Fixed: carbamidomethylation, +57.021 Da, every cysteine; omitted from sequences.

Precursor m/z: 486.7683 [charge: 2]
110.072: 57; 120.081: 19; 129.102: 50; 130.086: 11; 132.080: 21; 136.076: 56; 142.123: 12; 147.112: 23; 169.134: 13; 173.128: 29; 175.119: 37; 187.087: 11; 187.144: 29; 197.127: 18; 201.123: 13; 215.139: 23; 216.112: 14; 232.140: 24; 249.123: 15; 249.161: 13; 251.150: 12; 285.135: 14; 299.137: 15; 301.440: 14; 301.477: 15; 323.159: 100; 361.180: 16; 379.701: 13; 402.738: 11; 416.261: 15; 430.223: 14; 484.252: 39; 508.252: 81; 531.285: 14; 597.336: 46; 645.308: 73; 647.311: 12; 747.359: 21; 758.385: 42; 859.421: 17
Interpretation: LTLHFEGR (high)
Theoretical neutral mass: 971.5189 Da; Precursor error: +3.3 ppm; Bond coverage: 7 of 7; Species: Sus scrofa; Observed mass: 971.522 Da; Stretches of unproven order: none
Fragment assignments: {"175.119": "y1 +R", "232.140": "y2 +G", "361.180": "y3 +E", "508.252": "y4 +F", "645.308": "y5 +H", "323.159": "y5 2+", "758.385": "y6 +L", "379.701": "y6 2+", "430.223": "y7 2+ +T", "215.139": "b2 +LT", "197.127": "b2-H2O", "187.144": "a2", "251.150": "int LH", "285.135": "int HF", "110.072": "H immonium", "120.081": "F immonium"}
Further peaks fit a co-eluting peptide: TRPELISEDIQR (3+), giving y3 416.261, b4 484.252, y4 531.285, b5 597.336, y6 747.359

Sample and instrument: Taxonomy: Sus scrofa domesticus. The protease here was trypsin. Peptides were fragmented with HCD and the spectra were recorded on Q Exactive HF.